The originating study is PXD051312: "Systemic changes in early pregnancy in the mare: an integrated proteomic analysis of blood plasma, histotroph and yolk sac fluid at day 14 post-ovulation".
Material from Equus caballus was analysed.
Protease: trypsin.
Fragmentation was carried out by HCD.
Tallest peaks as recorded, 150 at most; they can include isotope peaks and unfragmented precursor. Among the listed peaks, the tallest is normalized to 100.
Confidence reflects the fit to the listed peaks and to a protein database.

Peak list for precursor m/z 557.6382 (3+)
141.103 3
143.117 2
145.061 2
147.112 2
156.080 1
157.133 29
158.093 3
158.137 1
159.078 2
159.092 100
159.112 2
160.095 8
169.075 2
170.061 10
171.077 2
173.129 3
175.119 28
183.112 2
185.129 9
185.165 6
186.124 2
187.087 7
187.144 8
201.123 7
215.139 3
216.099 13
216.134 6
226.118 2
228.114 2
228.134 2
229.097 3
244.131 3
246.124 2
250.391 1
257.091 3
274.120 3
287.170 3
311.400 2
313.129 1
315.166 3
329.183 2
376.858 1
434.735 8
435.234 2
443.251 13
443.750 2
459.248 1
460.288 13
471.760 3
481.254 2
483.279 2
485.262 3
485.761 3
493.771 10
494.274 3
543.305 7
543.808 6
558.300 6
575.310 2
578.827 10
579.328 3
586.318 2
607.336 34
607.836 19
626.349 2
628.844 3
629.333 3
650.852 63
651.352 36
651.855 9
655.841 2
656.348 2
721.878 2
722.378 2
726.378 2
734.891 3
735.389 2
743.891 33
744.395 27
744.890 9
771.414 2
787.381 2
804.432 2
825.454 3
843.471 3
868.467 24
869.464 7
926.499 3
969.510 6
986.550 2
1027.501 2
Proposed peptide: ALWSGAVTPGRDATLR
Est. probability: 99%
Elemental formula: C73H119N23O22; Calculated monoisotopic mass: 1669.8900 Da; Precursor error: +1.7 ppm; Explained intensity: 84%; Cleavages seen: 10 of 15; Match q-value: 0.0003; Protein: Alpha-1-B glycoprotein (A1BG, F6VJR6); Position in protein: 417-432; Organism: Equus caballus; Neutral mass: 1669.893 Da; Order not fixed by the main ion series: A1-L2, P9-R11, A13-L15
Annotated peaks: y1 (175.119); y4 (460.288); y5 (575.310); y8^2 (443.251); y9 (986.550); y9^2 (493.771); y10^2 (543.305); y11^2 (578.827); y12^2 (607.336); y13^2 (650.852); y14^2 (743.891); b2 (185.129); y1-NH3 (158.093); y3-H2O^2 (186.124); y7-NH3 (771.414); y8-NH3 (868.467); y8-NH3^2 (434.735); y9-NH3 (969.510); y9-NH3^2 (485.262); y14-H2O^2 (734.891); a2 (157.133); internal-SG (145.061); internal-VT-CO (173.129); internal-VT-H2O (183.112); internal-TL-CO (187.144); internal-VT (201.123); internal-TL (215.139); internal-SGA (216.099); internal-GAV (228.134); internal-WS-CO (246.124); internal-WS (274.120); internal-SGAV (315.166); internal-GAVT (329.183); Imm-W (159.092); a2 isotope (158.137); Imm-W isotope (160.095); y8-NH3^2 isotope (435.234); y8^2 isotope (443.750); y9-NH3^2 isotope (485.761); y9^2 isotope (494.274); y10^2 isotope (543.808); y11^2 isotope (579.328); y12^2 isotope (607.836); y13^2 isotope (651.352); y13^2 2nd isotope (651.855); y14-H2O^2 isotope (735.389); y14^2 isotope (744.395); y14^2 2nd isotope (744.890); y8-NH3 isotope (869.464)